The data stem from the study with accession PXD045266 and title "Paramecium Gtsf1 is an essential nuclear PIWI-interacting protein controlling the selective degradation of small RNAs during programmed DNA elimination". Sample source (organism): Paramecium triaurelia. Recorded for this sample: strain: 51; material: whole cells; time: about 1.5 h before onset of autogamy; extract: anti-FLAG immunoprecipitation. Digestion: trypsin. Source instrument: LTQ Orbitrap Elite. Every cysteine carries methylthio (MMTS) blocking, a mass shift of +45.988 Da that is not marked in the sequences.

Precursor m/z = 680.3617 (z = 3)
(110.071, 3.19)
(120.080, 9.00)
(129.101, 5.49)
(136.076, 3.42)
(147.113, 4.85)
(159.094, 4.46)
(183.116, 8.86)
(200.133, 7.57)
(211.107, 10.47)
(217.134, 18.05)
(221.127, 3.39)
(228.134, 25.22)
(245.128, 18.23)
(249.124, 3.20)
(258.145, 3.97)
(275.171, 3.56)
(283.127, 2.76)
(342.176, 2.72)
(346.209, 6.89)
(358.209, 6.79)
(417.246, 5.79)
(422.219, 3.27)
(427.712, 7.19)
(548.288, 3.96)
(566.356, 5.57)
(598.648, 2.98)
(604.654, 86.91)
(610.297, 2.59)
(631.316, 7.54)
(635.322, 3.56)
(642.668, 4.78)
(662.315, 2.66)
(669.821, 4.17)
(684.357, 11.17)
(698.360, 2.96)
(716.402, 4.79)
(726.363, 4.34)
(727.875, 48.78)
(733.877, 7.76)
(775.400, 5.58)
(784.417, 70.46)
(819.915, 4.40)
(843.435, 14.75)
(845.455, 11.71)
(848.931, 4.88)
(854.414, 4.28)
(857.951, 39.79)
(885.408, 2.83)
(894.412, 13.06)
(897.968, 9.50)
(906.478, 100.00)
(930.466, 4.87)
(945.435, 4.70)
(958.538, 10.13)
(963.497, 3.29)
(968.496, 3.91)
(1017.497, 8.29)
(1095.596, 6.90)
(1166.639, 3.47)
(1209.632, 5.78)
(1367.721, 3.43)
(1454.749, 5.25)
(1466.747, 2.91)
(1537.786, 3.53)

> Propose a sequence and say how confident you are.
INPFLSSNAHIEIWAAQK
How sure: very high, 99%
Also possible: n/a

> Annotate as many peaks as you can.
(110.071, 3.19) Imm-H
(120.080, 9.00) Imm-F
(129.101, 5.49) y1-H2O
(136.076, 3.42) ?
(147.113, 4.85) y1
(159.094, 4.46) Imm-W
(183.116, 8.86) ?
(200.133, 7.57) ?
(211.107, 10.47) b2-NH3
(217.134, 18.05) int(PF-CO)
(221.127, 3.39) ?
(228.134, 25.22) b2
(245.128, 18.23) int(PF)
(249.124, 3.20) ?
(258.145, 3.97) y2-NH3
(275.171, 3.56) y2
(283.127, 2.76) ?
(342.176, 2.72) ?
(346.209, 6.89) y3
(358.209, 6.79) ?
(417.246, 5.79) y4
(422.219, 3.27) ?
(427.712, 7.19) ?
(548.288, 3.96) ?
(566.356, 5.57) ?
(598.648, 2.98) ?
(604.654, 86.91) y16+++
(610.297, 2.59) ?
(631.316, 7.54) ?
(635.322, 3.56) ?
(642.668, 4.78) y17+++
(662.315, 2.66) ?
(669.821, 4.17) ?
(684.357, 11.17) y12++
(698.360, 2.96) ?
(716.402, 4.79) ?
(726.363, 4.34) ?
(727.875, 48.78) y13++
(733.877, 7.76) ?
(775.400, 5.58) ?
(784.417, 70.46) y14++
(819.915, 4.40) ?
(843.435, 14.75) ?
(845.455, 11.71) y7
(848.931, 4.88) ?
(854.414, 4.28) ?
(857.951, 39.79) y15++
(885.408, 2.83) ?
(894.412, 13.06) ?
(897.968, 9.50) y16-NH3++
(906.478, 100.00) y16++
(930.466, 4.87) ?
(945.435, 4.70) ?
(958.538, 10.13) y8
(963.497, 3.29) y17++
(968.496, 3.91) ?
(1017.497, 8.29) ?
(1095.596, 6.90) y9
(1166.639, 3.47) y10
(1209.632, 5.78) ?
(1367.721, 3.43) y12
(1454.749, 5.25) y13
(1466.747, 2.91) ?
(1537.786, 3.53) ?